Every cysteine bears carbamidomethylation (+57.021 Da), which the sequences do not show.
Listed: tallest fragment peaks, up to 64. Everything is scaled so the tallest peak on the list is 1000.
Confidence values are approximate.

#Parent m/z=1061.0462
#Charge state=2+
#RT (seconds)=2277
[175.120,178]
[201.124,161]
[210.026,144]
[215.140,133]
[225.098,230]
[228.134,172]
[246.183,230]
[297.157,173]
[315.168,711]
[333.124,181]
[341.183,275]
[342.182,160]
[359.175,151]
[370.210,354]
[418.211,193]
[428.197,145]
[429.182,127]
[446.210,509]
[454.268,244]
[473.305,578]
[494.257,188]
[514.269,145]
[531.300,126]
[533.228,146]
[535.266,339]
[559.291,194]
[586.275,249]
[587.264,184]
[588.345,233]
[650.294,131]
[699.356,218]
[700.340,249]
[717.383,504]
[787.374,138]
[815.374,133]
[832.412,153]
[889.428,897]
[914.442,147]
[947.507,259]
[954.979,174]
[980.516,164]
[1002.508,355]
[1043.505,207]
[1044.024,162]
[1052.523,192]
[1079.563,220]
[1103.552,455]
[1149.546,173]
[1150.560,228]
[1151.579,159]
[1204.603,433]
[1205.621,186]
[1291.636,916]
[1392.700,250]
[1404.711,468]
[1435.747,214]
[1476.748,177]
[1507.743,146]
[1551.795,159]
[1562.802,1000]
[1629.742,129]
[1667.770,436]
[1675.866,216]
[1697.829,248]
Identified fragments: 201.124: b2, 215.140: internal TI, 228.134: internal NI, 246.183: y2, 297.157: b3-H2O, 315.168: b3, 333.124: internal SNM, 359.175: internal NMI, 418.211: a4, 428.197: b4-H2O, 429.182: b4-NH3, 446.210: b4, 473.305: y4, 531.300: a5, 559.291: b5, 588.345: y5, 699.356: b7-H2O, 700.340: b7-NH3, 717.383: y6, 815.374: y7-NH3, 832.412: y7, 889.428: y8, 1002.508: y9, 1052.523: p-NH3 2+, 1103.552: y10, 1204.603: y11, 1291.636: y12, 1404.711: b14, 1562.802: y15, 1675.866: y16
Candidate sequences:
* LSNMISALSTTIGDEN(deam)NIVK (prob. 0.95)
Mods: deamidation on N16
Theoretical neutral mass: 2120.0671 Da
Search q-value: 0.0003
Stretches of unproven order: L1-S2, S6-L8, N17-I18, V19-K20

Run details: Sample conditions: organism: Plasmodium falciparum; strain: NF54; extract: streptavidin pull-down of biotinylated proteins; method: nanoLC-MS/MS Orbitrap Exploris 480 DDA positive mode. Proteolysis: trypsin. Fragmentation method: HCD.